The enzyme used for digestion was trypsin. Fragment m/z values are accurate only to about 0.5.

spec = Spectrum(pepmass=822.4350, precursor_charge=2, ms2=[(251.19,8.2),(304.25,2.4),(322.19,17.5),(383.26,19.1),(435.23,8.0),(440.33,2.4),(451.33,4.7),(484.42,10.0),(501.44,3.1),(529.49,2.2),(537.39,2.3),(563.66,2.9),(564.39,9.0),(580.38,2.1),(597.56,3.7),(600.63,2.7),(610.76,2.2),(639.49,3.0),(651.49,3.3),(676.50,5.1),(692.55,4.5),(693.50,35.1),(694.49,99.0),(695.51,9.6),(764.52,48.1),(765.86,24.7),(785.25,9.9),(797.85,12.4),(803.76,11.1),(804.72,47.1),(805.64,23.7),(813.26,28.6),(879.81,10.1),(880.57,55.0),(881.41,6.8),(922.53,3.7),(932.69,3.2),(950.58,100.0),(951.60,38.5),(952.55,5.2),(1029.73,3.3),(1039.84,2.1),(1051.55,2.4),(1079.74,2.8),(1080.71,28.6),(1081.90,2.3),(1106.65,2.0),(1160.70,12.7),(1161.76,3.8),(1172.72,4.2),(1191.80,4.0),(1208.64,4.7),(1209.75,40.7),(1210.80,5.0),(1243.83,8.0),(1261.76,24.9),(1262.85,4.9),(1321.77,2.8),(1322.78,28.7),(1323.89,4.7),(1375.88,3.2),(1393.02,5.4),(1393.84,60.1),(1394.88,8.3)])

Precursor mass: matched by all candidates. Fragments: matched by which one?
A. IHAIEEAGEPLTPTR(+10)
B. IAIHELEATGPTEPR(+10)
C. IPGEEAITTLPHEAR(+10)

Candidate A.

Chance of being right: 99%
Peaks accounted for: {"b2": 251.19, "b3-H2O": 304.25, "b3": 322.19, "y3": 383.26, "b4": 435.23, "y4": 484.42, "b5": 564.39, "y5-NH3": 580.38, "y5": 597.56, "y6-H2O": 676.50, "b6": 693.50, "y6": 694.49, "y6+i": 695.51, "b7": 764.52, "y14^2": 765.86, "y8": 880.57, "y8+i": 881.41, "a9": 922.53, "b9-H2O": 932.69, "b9": 950.58, "y9": 951.60, "y9+i": 952.55, "b10-H2O": 1029.73, "y10": 1080.71, "y10+i": 1081.90, "b11": 1160.70, "b11+i": 1161.76, "y11-H2O": 1191.80, "y11": 1209.75, "y11+i": 1210.80, "b12-H2O": 1243.83, "b12": 1261.76, "b12+i": 1262.85, "y12": 1322.78, "y12+i": 1323.89, "y13-H2O": 1375.88, "y13": 1393.84, "y13+i": 1394.88}